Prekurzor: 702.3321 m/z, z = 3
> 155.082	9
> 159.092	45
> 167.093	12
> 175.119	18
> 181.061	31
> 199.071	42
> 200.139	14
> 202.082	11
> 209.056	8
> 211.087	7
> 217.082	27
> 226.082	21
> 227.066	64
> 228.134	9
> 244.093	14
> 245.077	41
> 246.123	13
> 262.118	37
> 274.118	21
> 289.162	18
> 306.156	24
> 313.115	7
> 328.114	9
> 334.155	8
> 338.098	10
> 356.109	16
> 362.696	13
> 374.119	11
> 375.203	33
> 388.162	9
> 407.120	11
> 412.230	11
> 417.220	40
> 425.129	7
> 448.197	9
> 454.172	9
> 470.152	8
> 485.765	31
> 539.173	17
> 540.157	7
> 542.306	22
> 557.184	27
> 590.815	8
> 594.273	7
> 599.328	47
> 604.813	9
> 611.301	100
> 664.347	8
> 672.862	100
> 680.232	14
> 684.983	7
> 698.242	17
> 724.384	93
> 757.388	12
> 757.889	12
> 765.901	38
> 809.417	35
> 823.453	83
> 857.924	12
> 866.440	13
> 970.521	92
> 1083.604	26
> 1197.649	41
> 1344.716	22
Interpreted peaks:
| m/z | ion |
|---|---|
| 175.119 | y1+ |
| 289.162 | y2+ |
| 417.220 | y3+ |
| 611.301 | y4+ |
| 306.156 | y4++ |
| 724.384 | y5+ |
| 362.696 | y5++ |
| 823.453 | y6+ |
| 412.230 | y6++ |
| 970.521 | y7+ |
| 485.765 | y7++ |
| 1083.604 | y8+ |
| 542.306 | y8++ |
| 1197.649 | y9+ |
| 599.328 | y9++ |
| 1344.716 | y10+ |
| 672.862 | y10++ |
| 765.901 | y11++ |
| 809.417 | y12++ |
| 866.440 | y13++ |
| 245.077 | b2+ |
| 374.119 | b3+ |
| 594.273 | y4-NH3+ |
| 590.815 | y9-NH3++ |
| 664.347 | y10-NH3++ |
| 757.388 | y11-NH3++ |
| 857.924 | y13-NH3++ |
| 227.066 | b2-H2O+ |
| 356.109 | b3-H2O+ |
| 470.152 | b4-H2O+ |
| 557.184 | b5-H2O+ |
| 217.082 | a2+ |
| 200.139 | NL-CO internal |
| 202.082 | NS internal |
| 226.082 | EN-H2O internal |
| 228.134 | NL internal |
| 244.093 | EN internal |
| 246.123 | SW-CO internal |
| 262.118 | FN internal |
| 274.118 | SW internal |
| 334.155 | WF internal |
| 375.203 | FNL internal |
| 388.162 | NSW internal |
| 448.197 | WFN internal |
| 159.092 | Imm-W |
| 757.889 | y11-NH3++ M+1 |
Peptide: EDENSWFNLFVIH(+57.02)QNR [good, 90%]
Elemental formula: C94H133N27O29
Theoretical neutral mass: 2103.9763 Da
Precursor mass error: -0.8 ppm
Explained intensity: 85%
Source protein: Double-strand break repair protein MRE11 (MRE11, P49959)
Residues: 205-220
Organism: Homo sapiens
Observed mass: 2103.974 Da

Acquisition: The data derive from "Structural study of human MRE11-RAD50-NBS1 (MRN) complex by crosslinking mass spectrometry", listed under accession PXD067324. The specimen is from Homo sapiens. Conditions of this sample: material: purified recombinant MRN complex with ATM and DNA; strain: Expi293F (expression host); treatment: BS3 crosslinking with 80 bp dsDNA, ATP and ATM; extract: in-gel trypsin digest. Peptides were produced with trypsin as the protease. MS/MS acquired on Orbitrap Exploris 480. The peak lists were processed by MaxQuant, which moves fragments of known charge to their 1+ m/z.